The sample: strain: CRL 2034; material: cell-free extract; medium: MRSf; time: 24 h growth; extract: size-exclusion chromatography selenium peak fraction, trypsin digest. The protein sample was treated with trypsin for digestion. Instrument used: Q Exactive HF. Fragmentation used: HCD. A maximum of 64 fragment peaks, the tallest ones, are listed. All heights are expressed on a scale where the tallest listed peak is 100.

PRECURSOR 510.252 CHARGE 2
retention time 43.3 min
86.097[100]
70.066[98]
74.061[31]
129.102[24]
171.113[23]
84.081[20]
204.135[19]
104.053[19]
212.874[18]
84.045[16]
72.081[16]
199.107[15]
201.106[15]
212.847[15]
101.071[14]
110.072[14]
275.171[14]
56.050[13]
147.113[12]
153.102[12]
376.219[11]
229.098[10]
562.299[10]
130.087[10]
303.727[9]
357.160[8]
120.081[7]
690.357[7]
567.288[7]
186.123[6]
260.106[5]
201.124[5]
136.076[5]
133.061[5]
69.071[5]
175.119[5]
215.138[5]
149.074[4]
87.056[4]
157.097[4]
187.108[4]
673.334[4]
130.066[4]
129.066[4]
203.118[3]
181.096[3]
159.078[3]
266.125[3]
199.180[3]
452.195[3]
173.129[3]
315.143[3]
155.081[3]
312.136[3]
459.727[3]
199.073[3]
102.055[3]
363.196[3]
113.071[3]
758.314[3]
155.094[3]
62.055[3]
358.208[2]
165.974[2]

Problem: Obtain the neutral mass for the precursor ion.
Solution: 1018.489 Da, the result of (m/z minus 1.00728) times 2.

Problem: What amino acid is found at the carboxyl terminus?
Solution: The residue is lysine (K).

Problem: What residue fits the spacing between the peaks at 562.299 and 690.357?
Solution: With a residue mass of 128.059, glutamine (Q) matches the gap of 128.058.

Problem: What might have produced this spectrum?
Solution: TPMQWTAGK
P(correct): 99%

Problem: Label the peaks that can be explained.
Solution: 147.113 (y1+); 204.135 (y2+); 275.171 (y3+); 376.219 (y4+); 562.299 (y5+); 690.357 (y6+); 459.727 (y8++); 199.107 (b2+); 129.102 (y1-H2O+); 130.087 (y1-NH3+); 186.123 (y2-H2O+); 187.108 (y2-NH3+); 358.208 (y4-H2O+); 673.334 (y6-NH3+); 181.096 (b2-H2O+); 312.136 (b3-H2O+); 74.061 (a1+); 171.113 (a2+); 129.066 (internal AG); 260.106 (internal MQ); 315.143 (internal QW); 357.160 (internal PMQ); 70.066 (imm P); 84.045 (imm Q-NH3); 84.081 (imm K-NH3); 101.071 (imm Q); 104.053 (imm M)

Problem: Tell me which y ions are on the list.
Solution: y1, y2, y3, y4, y5, y6 and y8.

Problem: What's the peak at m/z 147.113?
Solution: At m/z 147.113: y1+, corresponding to the last residue (K), charge 1+.

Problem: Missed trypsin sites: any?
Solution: Zero missed sites.